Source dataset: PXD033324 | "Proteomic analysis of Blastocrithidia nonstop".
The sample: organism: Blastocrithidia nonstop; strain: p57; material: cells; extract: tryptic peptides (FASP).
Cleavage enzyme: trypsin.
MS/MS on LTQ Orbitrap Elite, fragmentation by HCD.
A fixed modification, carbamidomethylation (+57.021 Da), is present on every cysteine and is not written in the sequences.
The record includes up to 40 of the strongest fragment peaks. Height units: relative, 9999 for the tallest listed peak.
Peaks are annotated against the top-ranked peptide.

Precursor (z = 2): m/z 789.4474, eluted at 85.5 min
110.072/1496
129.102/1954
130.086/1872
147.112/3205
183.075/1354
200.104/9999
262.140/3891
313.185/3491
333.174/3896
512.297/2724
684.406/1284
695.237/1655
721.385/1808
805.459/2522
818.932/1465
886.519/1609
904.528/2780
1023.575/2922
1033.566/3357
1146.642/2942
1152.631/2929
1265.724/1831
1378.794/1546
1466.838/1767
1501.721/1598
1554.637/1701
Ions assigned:
110.072: imm(H)
129.102: y1-H2O
130.086: y1-NH3
147.112: y1
183.075: b2-NH3
200.104: b2
262.140: y2
313.185: b3
333.174: y3
512.297: y9++
805.459: b7
886.519: y8
904.528: b8
1023.575: y9
1033.566: b9
1146.642: b10
1152.631: y10
1265.724: y11
1378.794: y12
Putative peptide: AQLLEHLVELVADK
ID confidence: high
PTMs: none; Calculated mass: 1576.8825 Da; Matched intensity: 83%; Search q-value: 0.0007; Residues the ladder does not order: A1-Q2